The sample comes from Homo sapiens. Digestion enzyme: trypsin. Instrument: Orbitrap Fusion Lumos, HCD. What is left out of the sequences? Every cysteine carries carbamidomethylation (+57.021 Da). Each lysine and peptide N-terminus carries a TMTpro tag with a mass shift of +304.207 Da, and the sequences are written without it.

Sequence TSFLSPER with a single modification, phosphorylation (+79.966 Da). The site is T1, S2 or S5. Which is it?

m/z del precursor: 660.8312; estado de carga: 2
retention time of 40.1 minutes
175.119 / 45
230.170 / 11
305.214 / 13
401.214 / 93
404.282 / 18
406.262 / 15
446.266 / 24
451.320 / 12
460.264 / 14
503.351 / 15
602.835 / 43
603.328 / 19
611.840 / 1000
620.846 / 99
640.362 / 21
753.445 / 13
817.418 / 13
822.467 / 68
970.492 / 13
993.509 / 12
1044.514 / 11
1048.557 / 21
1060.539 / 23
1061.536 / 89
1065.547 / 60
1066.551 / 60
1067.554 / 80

The answer is S5, corresponding to TSFLS[+79.9663]PER. Agreement with b3 at 640.362 and b4 at 753.445 is found for S5 but not for S2. Looking at b1 at 406.262, b3 at 640.362 and b4 at 753.445, the match is with S5, not with T1.

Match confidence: 99%
Ion assignments: 175.119 (y1), 401.214 (y3), 406.262 (b1), 640.362 (b3), 753.445 (b4), 817.418 (y7-H3PO4), 822.467 (b5-H3PO4), 1048.557 (b7-H3PO4), 611.840 (prec-H3PO4^2+), 305.214 (intact tag)